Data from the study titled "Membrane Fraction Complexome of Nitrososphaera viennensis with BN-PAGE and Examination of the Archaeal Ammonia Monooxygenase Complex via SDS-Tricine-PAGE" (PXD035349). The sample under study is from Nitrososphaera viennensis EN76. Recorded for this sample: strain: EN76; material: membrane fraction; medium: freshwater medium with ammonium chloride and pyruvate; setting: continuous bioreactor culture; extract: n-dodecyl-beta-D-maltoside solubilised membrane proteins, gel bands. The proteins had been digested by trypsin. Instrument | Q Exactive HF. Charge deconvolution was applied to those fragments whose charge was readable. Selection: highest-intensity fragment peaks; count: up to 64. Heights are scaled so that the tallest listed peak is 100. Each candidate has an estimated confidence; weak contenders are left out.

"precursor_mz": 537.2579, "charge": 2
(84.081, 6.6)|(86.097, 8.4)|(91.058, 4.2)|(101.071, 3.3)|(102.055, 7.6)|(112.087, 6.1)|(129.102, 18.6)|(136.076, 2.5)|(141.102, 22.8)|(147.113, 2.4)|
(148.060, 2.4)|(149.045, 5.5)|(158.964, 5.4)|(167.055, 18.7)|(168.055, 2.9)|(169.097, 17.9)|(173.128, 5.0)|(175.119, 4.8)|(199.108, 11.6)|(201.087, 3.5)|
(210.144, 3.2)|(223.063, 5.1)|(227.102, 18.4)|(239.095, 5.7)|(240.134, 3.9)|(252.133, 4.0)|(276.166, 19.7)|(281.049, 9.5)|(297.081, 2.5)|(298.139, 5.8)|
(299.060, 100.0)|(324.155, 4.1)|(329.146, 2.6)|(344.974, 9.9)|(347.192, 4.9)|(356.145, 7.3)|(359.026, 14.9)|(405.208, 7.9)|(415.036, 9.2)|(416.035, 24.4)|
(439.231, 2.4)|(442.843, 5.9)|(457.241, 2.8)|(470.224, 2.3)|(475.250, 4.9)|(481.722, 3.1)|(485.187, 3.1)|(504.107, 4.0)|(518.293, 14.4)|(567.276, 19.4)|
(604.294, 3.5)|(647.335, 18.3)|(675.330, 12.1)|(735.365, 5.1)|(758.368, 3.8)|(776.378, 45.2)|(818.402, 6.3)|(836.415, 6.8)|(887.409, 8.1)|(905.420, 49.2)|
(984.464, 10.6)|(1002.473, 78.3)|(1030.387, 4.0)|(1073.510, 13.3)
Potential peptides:
1. APEEEIETR, probability 99%
Calculated monoisotopic mass: 1072.5037 Da
Error: -2.3 ppm
Matched intensity: 51%
Cleavages seen: 8 of 8
Protein match: Methionine adenosyltransferase (metK, A0A060HM19)
Position in protein: 321-329
Measured neutral mass: 1072.501 Da
Stretches of unproven order: none
Peak annotations: 1002.473 [y8] | 905.420 [y7] | 776.378 [y6] | 141.102 [a2] | 276.166 [y2] | 227.102 [int PE] | 647.335 [y5] | 169.097 [b2] | 518.293 [y4] | 1073.510 [precursor] | 199.108 [int PE-CO] | 984.464 [y8-H2O] | 86.097 [Imm-L/I] | 887.409 [y7-H2O] | 405.208 [y3] | 102.055 [Imm-E] | 356.145 [int PEE] | 112.087 [Imm-R-NH3] | 298.139 [b3] | 175.119 [y1] | 758.368 [y6-H2O] | 485.187 [int PEEE]